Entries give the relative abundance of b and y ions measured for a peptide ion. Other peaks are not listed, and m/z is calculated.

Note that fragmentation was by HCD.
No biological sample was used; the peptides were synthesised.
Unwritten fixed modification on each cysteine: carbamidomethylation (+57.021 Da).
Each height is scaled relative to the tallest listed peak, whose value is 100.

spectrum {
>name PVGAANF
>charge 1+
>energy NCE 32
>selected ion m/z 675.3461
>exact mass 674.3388
m/e,intensity [%],ion
166.0863,3,y1+
197.1284,45,b2+
254.1499,89,b3+
280.1292,27,y2+
325.1870,100,b4+
351.1663,9,y3+
396.2242,53,b5+
422.2034,9,y4+
479.2249,6,y5+
510.2671,17,b6+
578.2933,5,y6+
}

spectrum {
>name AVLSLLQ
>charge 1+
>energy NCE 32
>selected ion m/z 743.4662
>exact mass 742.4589
m/e,intensity [%],ion
147.0764,74,y1+
171.1128,68,b2+
260.1605,95,y2+
284.1969,74,b3+
371.2289,100,b4+
373.2445,11,y3+
460.2766,13,y4+
484.3130,68,b5+
573.3607,11,y5+
597.3970,11,b6+
}

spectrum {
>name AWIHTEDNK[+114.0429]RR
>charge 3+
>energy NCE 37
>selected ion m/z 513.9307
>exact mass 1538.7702
m/e,intensity [%],ion
175.1190,21,y1+
258.1237,50,b2+
344.2041,32,y4++
401.7176,10,y5++
466.2389,10,y6++
516.7627,61,y7++
585.2921,100,y8++
641.8342,88,y9++
687.4009,12,y4+
734.8738,6,y10++
1032.5181,6,y7+
}

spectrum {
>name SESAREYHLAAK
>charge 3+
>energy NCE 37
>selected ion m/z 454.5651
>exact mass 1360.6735
m/e,intensity [%],ion
147.1128,100,y1+
217.0819,57,b2+
218.1499,94,y2+
270.1686,12,y5++
289.1870,87,y3+
304.1139,4,b3+
351.7003,4,y6++
402.2711,52,y4+
416.2216,10,y7++
480.7121,54,b8++
531.2521,17,b5+
537.2542,14,b9++
539.3300,15,y5+
572.7727,4,b10++
573.3067,40,y10++
608.2913,13,b11++
637.8280,7,y11++
660.2947,43,b6+
702.3933,4,y6+
823.3581,72,b7+
831.4359,5,y7+
960.4170,31,b8+
}

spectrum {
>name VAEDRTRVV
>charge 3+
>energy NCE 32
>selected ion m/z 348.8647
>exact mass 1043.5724
m/e,intensity [%],ion
118.0863,4,y1+
171.1128,2,b2+
217.1547,2,y2+
315.7059,19,y5++
373.2194,29,y6++
414.7198,2,b7++
437.7407,16,y7++
464.2540,2,b8++
473.2592,100,y8++
474.3035,7,y4+
}

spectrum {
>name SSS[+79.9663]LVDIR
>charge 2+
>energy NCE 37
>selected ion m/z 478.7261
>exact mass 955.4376
m/e,intensity [%],ion
175.0713,8,b2+
175.1190,18,y1+
251.6528,2,y4++
288.2030,100,y2+
403.2299,27,y3+
502.2984,36,y4+
615.3824,13,y5+
782.3808,1,y6+
}

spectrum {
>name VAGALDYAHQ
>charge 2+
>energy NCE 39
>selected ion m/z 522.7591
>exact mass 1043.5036
m/e,intensity [%],ion
147.0764,20,y1+
171.1128,74,b2+
228.1343,67,b3+
284.1353,100,y2+
299.1714,7,b4+
355.1725,30,y3+
373.6770,2,y6++
518.2358,19,y4+
633.2627,29,y5+
746.3468,13,y6+
817.3839,4,y7+
874.4053,17,y8+
945.4424,9,y9+
}